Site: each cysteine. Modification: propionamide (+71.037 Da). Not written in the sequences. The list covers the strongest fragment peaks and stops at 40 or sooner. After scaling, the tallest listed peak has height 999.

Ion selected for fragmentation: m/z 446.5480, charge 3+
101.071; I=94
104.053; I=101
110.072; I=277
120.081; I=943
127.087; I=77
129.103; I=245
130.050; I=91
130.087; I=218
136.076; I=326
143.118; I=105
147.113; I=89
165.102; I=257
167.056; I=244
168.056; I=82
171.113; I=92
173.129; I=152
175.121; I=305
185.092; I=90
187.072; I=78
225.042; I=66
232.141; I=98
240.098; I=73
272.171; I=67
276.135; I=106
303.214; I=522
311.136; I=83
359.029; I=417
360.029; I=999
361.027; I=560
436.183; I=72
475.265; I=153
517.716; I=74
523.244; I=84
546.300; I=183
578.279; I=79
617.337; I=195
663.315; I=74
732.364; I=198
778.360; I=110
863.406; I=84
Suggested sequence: FQQAMDAAGDKR
Confidence: 0.99
PTMs: none | Calculated mass: 1336.6194 Da | Precursor error: +2.1 ppm | Matched intensity: 36% | Bonds covered: 8 of 11 | Stretches of unproven order: F1-Q2, Q3-A4, G9-D10
Labelled peaks:
imm(Q) 101.07
imm(M) 104.05
imm(F) 120.08
y1 175.12
b2 276.14
y2 303.21
y4 475.27
y10-NH3(2+) 523.24
y5 546.30
y6 617.34
y7 732.36
y8 863.41

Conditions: The digest was prepared with trypsin. The instrument used was Q Exactive.